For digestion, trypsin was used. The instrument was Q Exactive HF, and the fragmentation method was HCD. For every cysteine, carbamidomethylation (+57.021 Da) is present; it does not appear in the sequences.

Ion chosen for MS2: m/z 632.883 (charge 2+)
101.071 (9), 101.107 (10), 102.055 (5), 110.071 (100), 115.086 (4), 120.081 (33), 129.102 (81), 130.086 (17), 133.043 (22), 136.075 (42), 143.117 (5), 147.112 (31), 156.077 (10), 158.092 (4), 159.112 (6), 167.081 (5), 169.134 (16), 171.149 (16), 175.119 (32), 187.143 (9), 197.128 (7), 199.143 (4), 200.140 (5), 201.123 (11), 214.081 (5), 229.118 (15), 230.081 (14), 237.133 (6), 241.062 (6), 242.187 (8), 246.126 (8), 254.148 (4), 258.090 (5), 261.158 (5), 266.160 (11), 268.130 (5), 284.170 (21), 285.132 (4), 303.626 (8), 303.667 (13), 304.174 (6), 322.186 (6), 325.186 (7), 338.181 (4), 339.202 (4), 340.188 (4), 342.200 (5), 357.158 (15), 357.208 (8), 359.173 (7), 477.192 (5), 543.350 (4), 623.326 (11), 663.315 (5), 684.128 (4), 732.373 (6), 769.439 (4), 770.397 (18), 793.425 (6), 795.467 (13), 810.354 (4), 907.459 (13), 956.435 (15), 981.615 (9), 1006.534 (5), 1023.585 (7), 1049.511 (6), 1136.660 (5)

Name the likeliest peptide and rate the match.
KLDIGLELVHK (confidence 99%)

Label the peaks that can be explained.
101.107 -> a1; 102.055 -> immonium E; 110.071 -> immonium H; 129.102 -> y1-H2O; 130.086 -> y1-NH3; 147.112 -> y1; 242.187 -> b2; 266.160 -> y2-H2O; 284.170 -> y2; 304.174 -> y5-H2O 2+; 339.202 -> b3-H2O; 340.188 -> b3-NH3; 342.200 -> int LDI; 357.208 -> b3; 769.439 -> b7; 795.467 -> y7; 1006.534 -> y9-NH3; 1023.585 -> y9; 1136.660 -> y10

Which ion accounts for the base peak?
The peak at m/z 110.071 is the ion immonium H, which here means the immonium ion of histidine.

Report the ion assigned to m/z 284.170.
The identity of the m/z 284.170 peak is y2: the last 2 residues (HK), charge 1+.

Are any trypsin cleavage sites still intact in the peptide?
1 altogether: after K1.